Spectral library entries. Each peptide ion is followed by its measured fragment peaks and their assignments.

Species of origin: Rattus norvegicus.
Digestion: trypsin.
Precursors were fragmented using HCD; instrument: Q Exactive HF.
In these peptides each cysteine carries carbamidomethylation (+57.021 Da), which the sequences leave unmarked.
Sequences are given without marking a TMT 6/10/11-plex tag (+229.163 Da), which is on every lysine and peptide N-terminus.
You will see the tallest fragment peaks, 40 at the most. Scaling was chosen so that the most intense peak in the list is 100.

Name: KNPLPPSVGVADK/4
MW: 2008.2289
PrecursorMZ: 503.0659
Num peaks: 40
110.07 21
141.10 21
149.04 11
167.06 16
169.10 20
171.11 23
175.12 11
199.11 14
217.31 12
230.17 32 cleaved tag
248.09 34
276.08 49
299.06 40
307.20 10
316.20 81
351.24 9 b2++
359.03 10
363.11 17
376.28 52 y1
415.04 18
433.30 68
442.31 12
456.31 55 b4++
486.32 17
487.31 32
491.30 46 y2
492.16 17
534.35 70
544.33 49 y3-H2O
562.34 58 y3
575.19 100
587.87 18 b7-H2O++
593.20 23
596.88 37 b7++
613.39 21
631.40 63
674.92 51 b9++
688.28 29
718.43 10 y5
911.61 22 b4
Confidence: 0.99

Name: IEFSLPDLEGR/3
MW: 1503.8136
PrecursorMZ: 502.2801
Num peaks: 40
104.05 13
120.08 23 immonium F
133.09 5
136.08 5
185.09 6
213.09 12
217.10 9
217.13 12
217.17 4
217.21 4
230.17 12 cleaved tag
232.14 15 y2
263.14 100
299.06 5
317.20 7
343.26 7 b1
343.68 17 y6++
361.18 6 y3
376.28 15
429.24 4
464.27 29
470.74 15
472.30 21 b2
473.32 5
474.27 27 y4
489.36 5
523.34 7
567.32 7
589.29 24 y5
595.31 91
619.37 17 b3
650.35 10
677.39 5
678.35 24
686.35 48 y6
688.39 33 b4-H2O
706.40 46 b4
742.35 36
791.48 5
819.48 6 b5
Confidence: 0.99

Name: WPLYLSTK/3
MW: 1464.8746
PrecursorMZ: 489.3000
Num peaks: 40
120.08 28
136.08 49 immonium Y
183.11 13
184.10 95
187.11 10
195.08 9
204.13 17
212.10 13
223.11 11
229.12 15
230.17 44 cleaved tag
240.13 11
243.16 17
247.13 69
286.14 31
304.15 66
315.26 14
341.15 10
343.25 50
375.19 8
376.28 63 y1
416.25 17 b1
428.34 8
433.30 20
456.34 71
477.33 19 y2
523.35 31
528.33 15
564.36 32 y3
575.41 10
603.41 100
626.39 39 b3
636.43 21
646.45 11
674.45 74
731.47 47
734.43 7
748.49 69
789.45 31 b4
807.44 8
Confidence: 0.99

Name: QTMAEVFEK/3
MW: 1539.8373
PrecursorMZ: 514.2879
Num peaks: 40
102.06 12 immonium E
104.05 16 immonium M
110.07 34
120.08 42 immonium F
125.07 15
136.08 11
159.09 13
217.15 10
230.17 60 cleaved tag
256.15 30
257.17 30
284.14 18
343.26 29
351.20 12
376.28 100 y1
414.29 20
452.32 14
473.76 13
480.31 90
490.32 26
505.32 31 y2
565.40 12
572.32 26
590.32 13 b3
593.40 37
605.34 10
627.40 83
652.39 31 y3
660.38 10
661.36 22 b4
662.37 61
685.41 13
701.40 55
726.47 45
790.40 38 b5
814.49 13
848.44 16
849.45 18
889.47 10 b6
896.57 12
Confidence: 0.99